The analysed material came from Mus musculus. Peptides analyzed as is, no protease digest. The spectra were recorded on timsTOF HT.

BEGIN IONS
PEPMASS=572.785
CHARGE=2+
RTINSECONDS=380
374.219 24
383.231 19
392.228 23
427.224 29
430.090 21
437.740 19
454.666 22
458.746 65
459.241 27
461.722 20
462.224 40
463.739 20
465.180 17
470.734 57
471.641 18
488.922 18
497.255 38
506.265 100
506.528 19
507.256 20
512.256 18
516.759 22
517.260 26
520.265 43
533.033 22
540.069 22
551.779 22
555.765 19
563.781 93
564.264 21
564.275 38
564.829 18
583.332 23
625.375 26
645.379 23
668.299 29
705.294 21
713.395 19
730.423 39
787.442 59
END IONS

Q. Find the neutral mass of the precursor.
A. The expression (m/z − 1.00728) × 2 evaluates to 1143.555 Da.

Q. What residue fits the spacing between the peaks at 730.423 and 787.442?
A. The match is glycine (G): gap 57.019, residue mass 57.021.

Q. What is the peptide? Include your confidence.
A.
- (ac)-ADEGPRKGSVS 99%

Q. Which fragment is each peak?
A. y_9(2+) (458.746), b_9-H2O(2+) (461.722), b_9(2+) (470.734), y_10-H2O(2+) (507.256), b_10(2+) (520.265), prec-H2O(2+) (563.781), prec-NH3(2+) (564.275), internal PRKGSV (625.375), b_6 (668.299), y_7-NH3 (713.395), y_7 (730.423), y_8 (787.442)

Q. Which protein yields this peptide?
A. Cullin-4A (Cul4a, Q3TCH7), residues 2 to 12.

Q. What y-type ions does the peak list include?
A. y7, y8 and y9.